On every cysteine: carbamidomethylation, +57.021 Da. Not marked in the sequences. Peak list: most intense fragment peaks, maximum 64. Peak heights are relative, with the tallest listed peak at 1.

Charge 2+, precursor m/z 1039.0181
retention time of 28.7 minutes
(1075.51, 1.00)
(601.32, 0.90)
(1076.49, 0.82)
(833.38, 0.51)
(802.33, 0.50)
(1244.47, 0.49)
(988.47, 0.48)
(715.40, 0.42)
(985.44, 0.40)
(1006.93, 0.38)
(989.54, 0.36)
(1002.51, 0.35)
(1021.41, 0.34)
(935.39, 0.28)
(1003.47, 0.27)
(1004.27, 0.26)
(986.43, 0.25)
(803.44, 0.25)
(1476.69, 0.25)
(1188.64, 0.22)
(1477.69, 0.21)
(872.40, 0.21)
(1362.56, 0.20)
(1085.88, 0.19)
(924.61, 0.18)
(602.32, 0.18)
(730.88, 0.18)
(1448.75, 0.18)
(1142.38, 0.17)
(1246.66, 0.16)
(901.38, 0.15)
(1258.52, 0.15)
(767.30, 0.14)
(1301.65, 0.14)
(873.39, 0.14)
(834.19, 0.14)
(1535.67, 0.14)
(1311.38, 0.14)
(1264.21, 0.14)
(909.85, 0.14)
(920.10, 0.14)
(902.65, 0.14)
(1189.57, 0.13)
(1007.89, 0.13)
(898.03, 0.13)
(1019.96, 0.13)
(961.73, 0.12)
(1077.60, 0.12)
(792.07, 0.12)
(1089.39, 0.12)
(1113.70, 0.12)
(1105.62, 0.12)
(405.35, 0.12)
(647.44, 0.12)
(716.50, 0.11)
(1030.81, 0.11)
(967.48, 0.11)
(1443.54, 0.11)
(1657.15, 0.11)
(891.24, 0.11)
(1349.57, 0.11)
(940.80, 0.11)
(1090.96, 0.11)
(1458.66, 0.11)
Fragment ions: {"y3 +ETR": 405.35, "y5 +PV": 601.32, "y6 +N": 715.40, "y7 +S": 802.33, "y8 +V": 901.38, "y9 +S": 988.47, "y10 +S": 1075.51, "y11 +I": 1188.64, "y12 +L": 1301.65, "y13 +M[+15.9949]": 1448.75, "y14 +S": 1535.67, "b9": 1002.51, "b10 +S": 1089.39, "b13 +SVS": 1362.56, "b14 +N": 1476.69, "b8-NH3": 872.40, "b9-NH3": 985.44, "b12-NH3": 1258.52, "b14-H2O": 1458.66, "y5+i": 602.32, "y6+i": 716.50, "y7+i": 803.44, "b8-NH3+i": 873.39, "b9-NH3+i": 986.43, "y9+i": 989.54, "b9+i": 1003.47, "y10+i": 1076.49, "y11+i": 1189.57, "b14+i": 1477.69}
Proposed peptide: LQGENSM[+15.9949]LISSVSNPVETR
Est. probability: 99%
Elemental formula: C85H145N25O33S; Precursor error: +2.8 ppm; Backbone bonds with an ion: 11 of 18; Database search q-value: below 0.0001; Measured neutral mass: 2076.022 Da; Order not shown by the fragments: L1-N5, P15-V16, E17-R19

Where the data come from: Organism: Eubacterium limosum. Cleavage enzyme: trypsin. The peptides were measured on Orbitrap Fusion. Fragment tolerance: 0.5 m/z.